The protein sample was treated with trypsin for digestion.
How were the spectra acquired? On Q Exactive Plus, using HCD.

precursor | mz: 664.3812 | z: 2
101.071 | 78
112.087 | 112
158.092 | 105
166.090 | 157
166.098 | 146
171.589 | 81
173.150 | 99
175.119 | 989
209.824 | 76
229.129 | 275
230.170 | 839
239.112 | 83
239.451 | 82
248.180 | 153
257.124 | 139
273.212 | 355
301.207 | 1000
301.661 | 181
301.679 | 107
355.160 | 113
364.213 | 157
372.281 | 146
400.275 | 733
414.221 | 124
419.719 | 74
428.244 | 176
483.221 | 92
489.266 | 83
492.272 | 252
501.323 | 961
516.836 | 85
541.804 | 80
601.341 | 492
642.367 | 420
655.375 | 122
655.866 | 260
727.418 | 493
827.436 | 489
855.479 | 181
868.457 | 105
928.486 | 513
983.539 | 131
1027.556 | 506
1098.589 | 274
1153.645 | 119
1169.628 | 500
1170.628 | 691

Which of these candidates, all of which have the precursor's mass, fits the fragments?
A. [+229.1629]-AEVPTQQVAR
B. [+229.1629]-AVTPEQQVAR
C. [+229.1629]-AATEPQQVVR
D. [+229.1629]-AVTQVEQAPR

B, peptide [+229.1629]-AVTPEQQVAR.

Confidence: 0.99
Peak labels:
101.071	Imm-Q
112.087	Imm-R-NH3
158.092	y1-NH3
175.119	y1
229.129	y2-NH3
230.170	whole tag
257.124	int QQ
273.212	a1
301.207	b1
355.160	int PEQ
372.281	a2
400.275	b2
414.221	y7++
483.221	int PEQQ
501.323	b3
601.341	y5
655.375	precursor-H2O++
655.866	precursor-NH3++
727.418	b5
827.436	y7
855.479	b6
928.486	y8
983.539	b7
1027.556	y9
1153.645	b9